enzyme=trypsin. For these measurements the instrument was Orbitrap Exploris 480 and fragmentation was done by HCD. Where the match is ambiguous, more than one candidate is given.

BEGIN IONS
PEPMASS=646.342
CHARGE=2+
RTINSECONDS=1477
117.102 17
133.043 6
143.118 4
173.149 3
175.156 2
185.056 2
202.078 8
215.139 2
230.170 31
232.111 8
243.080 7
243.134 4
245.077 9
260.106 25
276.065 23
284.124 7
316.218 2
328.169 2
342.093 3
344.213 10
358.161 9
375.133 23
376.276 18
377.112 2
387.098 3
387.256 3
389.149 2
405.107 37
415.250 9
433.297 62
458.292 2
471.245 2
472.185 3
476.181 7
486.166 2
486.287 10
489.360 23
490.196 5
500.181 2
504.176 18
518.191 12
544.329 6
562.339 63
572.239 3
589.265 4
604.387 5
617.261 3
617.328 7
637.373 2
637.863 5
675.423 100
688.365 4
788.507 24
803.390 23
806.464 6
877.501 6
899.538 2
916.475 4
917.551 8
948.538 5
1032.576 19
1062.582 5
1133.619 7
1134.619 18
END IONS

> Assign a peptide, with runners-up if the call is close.
VC[Carbamidomethyl]DEILEGK[TMT6plex], 99%

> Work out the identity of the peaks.
y1 = 376.276 | y2 = 433.297 | y3 = 562.339 | y4 = 675.423 | y5 = 788.507 | y6 = 917.551 | y7 = 1032.576 | b2 = 260.106 | b3 = 375.133 | b4 = 504.176 | b5 = 617.261 | y3-H2O = 544.329 | y6-H2O = 899.538 | b4-H2O = 486.166 | a2 = 232.111 | a4 = 476.181 | a5 = 589.265 | internal-EI-CO = 215.139 | internal-EI = 243.134 | internal-DE = 245.077 | internal-C[Carbamidomethyl]D = 276.065 | internal-DEI = 358.161 | internal-C[Carbamidomethyl]DE-H2O = 387.098 | internal-C[Carbamidomethyl]DE = 405.107 | internal-DEIL = 471.245 | internal-C[Carbamidomethyl]DEI = 518.191 | imm C(cam) = 133.043 | tag ion = 230.170

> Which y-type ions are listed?
y1, y2, y3, y4, y5, y6 and y7.

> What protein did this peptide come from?
Fumarate hydratase class II (fumC, A0A411DP64, Chryseobacterium indologenes), residues 76 to 84; it is shared, with other genes numbering 1.

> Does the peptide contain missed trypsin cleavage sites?
Missed sites: 0.